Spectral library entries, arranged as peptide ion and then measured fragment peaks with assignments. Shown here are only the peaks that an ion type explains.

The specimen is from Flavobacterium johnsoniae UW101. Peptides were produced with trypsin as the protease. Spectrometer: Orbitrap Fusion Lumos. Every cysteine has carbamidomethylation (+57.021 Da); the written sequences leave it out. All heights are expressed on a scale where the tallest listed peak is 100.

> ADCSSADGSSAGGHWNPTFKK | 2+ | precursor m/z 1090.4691
```text
mz: 187.070, int: 14 b2
mz: 248.069, int: 15 CS internal
mz: 275.207, int: 26 y2
mz: 276.063, int: 15 DC internal
mz: 276.169, int: 28 FK internal
mz: 347.100, int: 38 b3
mz: 422.274, int: 19 y3
mz: 474.268, int: 23 PTFK internal
mz: 503.154, int: 11 b5-H2O
mz: 521.164, int: 14 b5
mz: 620.373, int: 100 y5
mz: 734.415, int: 41 y6
mz: 920.494, int: 36 y7
mz: 1057.549, int: 20 y8
mz: 1114.577, int: 16 y9
mz: 1171.594, int: 43 y10
mz: 1232.454, int: 16 a14
mz: 1242.626, int: 17 y11
mz: 1260.446, int: 25 b14
mz: 1329.661, int: 19 y12
mz: 1330.660, int: 21 y12 iso1
mz: 1416.698, int: 15 y13
mz: 1446.533, int: 12 b15
mz: 1473.711, int: 48 y14
mz: 1560.564, int: 24 b16
mz: 1588.740, int: 21 y15
mz: 1659.775, int: 11 y16
```
Assignment confidence: almost certain, 99%

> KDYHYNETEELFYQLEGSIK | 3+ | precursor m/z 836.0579
```text
mz: 260.195, int: 59 y2
mz: 404.248, int: 55 y4
mz: 526.228, int: 26 b8 2+
mz: 533.291, int: 58 y5
mz: 544.249, int: 36 b4
mz: 646.375, int: 85 y6
mz: 655.268, int: 41 b10 2+
mz: 707.310, int: 28 b5
mz: 756.421, int: 27 y7-H2O
mz: 757.405, int: 61 y7-NH3
mz: 774.429, int: 31 y7
mz: 937.492, int: 100 y8
mz: 950.395, int: 27 b7
mz: 1084.560, int: 76 y9
mz: 1309.524, int: 59 b10
```
Assignment confidence: almost certain, 99%

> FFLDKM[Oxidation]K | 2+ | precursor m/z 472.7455
```text
mz: 120.080, int: 100 immonium F
mz: 129.101, int: 28 y1-H2O
mz: 147.112, int: 8 y1
mz: 230.149, int: 5 y2-CH4SO
mz: 244.128, int: 8 DK internal
mz: 267.148, int: 54 a2
mz: 294.147, int: 14 y2
mz: 295.143, int: 14 b2
mz: 357.212, int: 6 LDK internal
mz: 358.243, int: 7 y3-CH4SO
mz: 399.213, int: 8 y6 2+
mz: 422.240, int: 12 y3
mz: 537.267, int: 14 y4
mz: 586.353, int: 32 y5-CH4SO
mz: 650.351, int: 30 y5
mz: 733.421, int: 12 y6-CH4SO
mz: 797.418, int: 9 y6
```
Assignment confidence: almost certain, 99%

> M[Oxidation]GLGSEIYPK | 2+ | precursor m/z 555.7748
```text
mz: 129.101, int: 10 y1-H2O
mz: 130.085, int: 3 y1-NH3
mz: 136.075, int: 9 immonium Y
mz: 141.065, int: 5 b2-CH4SO
mz: 147.112, int: 14 y1
mz: 177.068, int: 13 a2
mz: 205.063, int: 41 b2
mz: 226.154, int: 26 y2-H2O
mz: 244.164, int: 100 y2
mz: 254.148, int: 15 b3-CH4SO
mz: 256.091, int: 4 GSE-H2O internal
mz: 274.102, int: 8 GSE internal
mz: 290.151, int: 6 a3
mz: 300.136, int: 3 b3-H2O
mz: 318.147, int: 32 b3
mz: 330.165, int: 5 SEI internal
mz: 387.185, int: 13 LGSE internal
mz: 407.226, int: 32 y3
mz: 520.310, int: 10 y4
mz: 523.776, int: 20 parent-CH4SO 2+
mz: 527.240, int: 6 b6-CH4SO
mz: 547.263, int: 3 parent-NH3 2+
mz: 640.326, int: 11 b7-CH4SO
mz: 649.351, int: 6 y5
mz: 736.382, int: 12 y6
mz: 775.392, int: 6 y7-H2O
mz: 793.402, int: 70 y7
mz: 803.386, int: 11 b8-CH4SO
mz: 906.485, int: 11 y8
mz: 963.506, int: 17 y9
```
Assignment confidence: almost certain, 99%

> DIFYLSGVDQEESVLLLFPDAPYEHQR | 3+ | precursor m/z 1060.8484
```text
mz: 175.118, int: 4 y1
mz: 201.122, int: 44 a2
mz: 213.086, int: 4 PD internal
mz: 227.174, int: 4 LL internal
mz: 229.117, int: 40 b2
mz: 244.092, int: 6 DQ internal
mz: 283.143, int: 20 FY-CO internal
mz: 303.176, int: 5 y2
mz: 311.138, int: 11 FY internal
mz: 373.134, int: 4 DQE internal
mz: 376.185, int: 46 b3
mz: 440.234, int: 12 y3
mz: 502.176, int: 4 DQEE internal
mz: 511.253, int: 4 a4
mz: 539.247, int: 12 b4
mz: 556.757, int: 6 y9 2+
mz: 812.364, int: 5 y6-NH3
mz: 829.390, int: 30 y6
mz: 883.401, int: 4 y7-NH3
mz: 900.427, int: 82 y7
mz: 998.431, int: 4 y8-NH3
mz: 1015.452, int: 10 y8
mz: 1095.482, int: 6 y9-NH3
mz: 1112.504, int: 100 y9
mz: 1242.551, int: 3 y10-NH3
mz: 1259.570, int: 48 y10
mz: 1372.653, int: 26 y11
mz: 1485.738, int: 17 y12
mz: 1486.738, int: 17 y12 iso1
mz: 1598.817, int: 14 y13
mz: 1697.886, int: 3 y14
```
Assignment confidence: almost certain, 99%